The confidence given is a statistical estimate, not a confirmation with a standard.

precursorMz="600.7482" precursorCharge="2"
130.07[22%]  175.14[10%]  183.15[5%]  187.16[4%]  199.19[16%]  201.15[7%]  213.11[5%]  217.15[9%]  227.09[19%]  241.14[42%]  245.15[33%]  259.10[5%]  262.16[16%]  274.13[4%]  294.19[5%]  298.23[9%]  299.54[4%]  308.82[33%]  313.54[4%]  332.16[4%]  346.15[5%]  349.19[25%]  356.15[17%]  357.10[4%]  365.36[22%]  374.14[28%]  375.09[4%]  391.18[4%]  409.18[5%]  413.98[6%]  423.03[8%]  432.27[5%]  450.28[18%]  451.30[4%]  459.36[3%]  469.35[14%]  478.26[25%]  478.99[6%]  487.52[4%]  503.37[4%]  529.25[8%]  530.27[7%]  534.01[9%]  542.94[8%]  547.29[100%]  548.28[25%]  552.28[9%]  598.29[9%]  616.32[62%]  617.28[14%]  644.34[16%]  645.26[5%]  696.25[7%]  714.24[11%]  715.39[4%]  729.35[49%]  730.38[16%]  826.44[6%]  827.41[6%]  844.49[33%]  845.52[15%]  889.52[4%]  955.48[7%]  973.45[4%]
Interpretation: (+42.01)-SEDLS(+79.97)PTSSR 99%
Chemical formula: C44H74N13O24P | Monoisotopic mass: 1199.4707 Da | Precursor error: +9.3 ppm | Explained intensity: 74% | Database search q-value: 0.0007 | Source protein: mRNA stability protein IGO2 (IGO2, Q9P305) | Residues: 2-11 | Taxon: Saccharomyces cerevisiae | Neutral mass: 1199.482 Da | Stretches of unproven order: none
Ion assignments: 130.07 (b1); 175.14 (y1); 241.14 (b2-18); 245.15 (y2-17); 259.10 (b2); 262.16 (y2); 274.13 (y5^2); 308.82 (y6-98^2); 332.16 (y3-17); 346.15 (a3); 349.19 (y3); 356.15 (b3-18); 365.36 (y7-98^2); 374.14 (b3); 375.09 (b3 isotope); 432.27 (y4-18); 450.28 (y4); 451.30 (y4 isotope); 459.36 (a4); 469.35 (b4-18); 529.25 (y5-18); 547.29 (y5); 548.28 (y5 isotope); 616.32 (y6-98); 617.28 (y6-98 isotope); 696.25 (y6-18); 714.24 (y6); 715.39 (y6 isotope); 729.35 (y7-98); 730.38 (y7-98 isotope); 844.49 (y8-98); 845.52 (y8-98 isotope); 973.45 (y9-98)

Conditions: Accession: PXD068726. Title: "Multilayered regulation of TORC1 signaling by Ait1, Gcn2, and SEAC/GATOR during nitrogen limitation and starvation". Origin (species): Saccharomyces cerevisiae. Proteins were subjected to digestion with trypsin. Instrument: Orbitrap Fusion Lumos. Fragment tolerance: 0.5 m/z.